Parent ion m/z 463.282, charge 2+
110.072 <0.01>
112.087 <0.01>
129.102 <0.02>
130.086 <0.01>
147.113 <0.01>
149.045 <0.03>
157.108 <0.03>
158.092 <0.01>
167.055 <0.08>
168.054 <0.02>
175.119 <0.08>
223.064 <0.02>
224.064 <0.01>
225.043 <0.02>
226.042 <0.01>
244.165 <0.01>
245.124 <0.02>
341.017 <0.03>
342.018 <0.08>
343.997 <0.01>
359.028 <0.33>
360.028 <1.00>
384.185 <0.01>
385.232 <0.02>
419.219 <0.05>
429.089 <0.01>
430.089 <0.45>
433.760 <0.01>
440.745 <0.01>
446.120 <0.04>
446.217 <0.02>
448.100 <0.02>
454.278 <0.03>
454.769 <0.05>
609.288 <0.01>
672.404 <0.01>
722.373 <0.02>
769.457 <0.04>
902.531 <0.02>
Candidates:
1. RPPLSISR - 85%
Mods: none
Molecular formula: C40H72N14O11
Calculated monoisotopic mass: 924.5505 Da
Observed mass: 924.549 Da
Peak assignments:
110.072 <0.01> unknown
112.087 <0.01> imm(R-NH3)
129.102 <0.02> unknown
130.086 <0.01> unknown
147.113 <0.01> unknown
149.045 <0.03> unknown
157.108 <0.03> y1-H2O
158.092 <0.01> y1-NH3
167.055 <0.08> unknown
168.054 <0.02> unknown
175.119 <0.08> y1
223.064 <0.02> unknown
224.064 <0.01> unknown
225.043 <0.02> unknown
226.042 <0.01> unknown
244.165 <0.01> unknown
245.124 <0.02> y2-NH3
341.017 <0.03> unknown
342.018 <0.08> unknown
343.997 <0.01> unknown
359.028 <0.33> unknown
360.028 <1.00> unknown
384.185 <0.01> unknown
385.232 <0.02> y7++
419.219 <0.05> unknown
429.089 <0.01> unknown
430.089 <0.45> unknown
433.760 <0.01> unknown
440.745 <0.01> unknown
446.120 <0.04> unknown
446.217 <0.02> unknown
448.100 <0.02> unknown
454.278 <0.03> parent-H2O++
454.769 <0.05> parent-NH3++
609.288 <0.01> unknown
672.404 <0.01> y6
722.373 <0.02> unknown
769.457 <0.04> y7
902.531 <0.02> unknown

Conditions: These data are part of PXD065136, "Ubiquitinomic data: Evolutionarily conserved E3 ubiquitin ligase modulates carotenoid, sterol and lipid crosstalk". The sample was obtained from Phaffia rhodozyma. Recorded for this sample: strain: CBS 6938; material: cells; time: 12 h culture; extract: K-ε-GG ubiquitin remnant peptide enrichment. The proteins underwent trypsin digestion. Mass spectrometer: Q Exactive HF-X. Fragmentation method: HCD.